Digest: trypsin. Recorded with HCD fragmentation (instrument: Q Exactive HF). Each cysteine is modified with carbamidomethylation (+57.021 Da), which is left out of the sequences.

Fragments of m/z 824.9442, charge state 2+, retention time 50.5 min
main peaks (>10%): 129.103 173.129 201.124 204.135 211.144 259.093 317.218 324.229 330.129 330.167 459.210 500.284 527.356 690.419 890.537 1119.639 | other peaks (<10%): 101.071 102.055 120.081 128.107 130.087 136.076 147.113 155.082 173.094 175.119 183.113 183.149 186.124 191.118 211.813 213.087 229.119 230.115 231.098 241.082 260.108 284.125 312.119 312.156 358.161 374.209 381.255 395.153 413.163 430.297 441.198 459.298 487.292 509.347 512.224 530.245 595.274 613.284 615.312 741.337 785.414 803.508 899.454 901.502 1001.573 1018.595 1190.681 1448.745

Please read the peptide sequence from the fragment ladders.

The precursor ion (m/z 824.9442, charge 2+) has a neutral mass of 1647.874 Da.

Series: y; read from: C-terminus; start: water plus a proton (19.018):
y1 147.113: +128.095 = K
y2 204.135: +57.022 = G
y3 317.218: +113.083 = L/I
y4 430.297: +113.079 = L/I
y5 527.356: +97.059 = P
y6 690.419: +163.063 = Y
y7 803.508: +113.089 = L/I
y8 890.537: +87.029 = S
y9 1018.595: +128.058 = Q
y10 1119.639: +101.044 = T
y11 1190.681: +71.042 = A
Last y -> MH+ (whole peptide): 458.20 = unidentified residues

b series from the N-terminal end, starting value H+ (1.007):
b2 201.124: +200.117 = tentatively L/I + S, or T + V, order unknown
b3 330.167: +129.043 = E
b4 459.210: +129.043 = E
b5 530.245: +71.035 = A

Sequence with mass gaps: [200.117]EEATQSLYPLLGK. I and L are not distinguished.

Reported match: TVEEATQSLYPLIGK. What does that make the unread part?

- TV: calculated 200.116, observed 200.117
Whole peptide: calculated 1647.872 Da, measured 1647.874.

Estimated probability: 99%
Annotated peaks: 147.113 = y1, 204.135 = y2, 317.218 = y3, 430.297 = y4, 527.356 = y5, 690.419 = y6, 803.508 = y7, 890.537 = y8, 1018.595 = y9, 1119.639 = y10, 1190.681 = y11, 201.124 = b2, 330.167 = b3, 459.210 = b4, 530.245 = b5, 129.103 = y1-18, 130.087 = y1-17, 186.124 = y2-18, 1001.573 = y9-17, 183.113 = b2-18, 312.156 = b3-18, 441.198 = b4-18, 613.284 = b6-18, 741.337 = b7-18, 173.129 = a2, 155.082 = internal AT-18, 173.094 = internal AT, 183.149 = internal PL-28, 211.144 = internal PL, 229.119 = internal VE, 230.115 = internal TQ, 231.098 = internal EE-28, 241.082 = internal EE-18, 259.093 = internal EE, 312.119 = internal EEA-18, 324.229 = internal PLI, 330.129 = internal EEA, 358.161 = internal VEE, 374.209 = internal LYP, 487.292 = internal LYPL, 101.071 = immonium Q, 102.055 = immonium E, 136.076 = immonium Y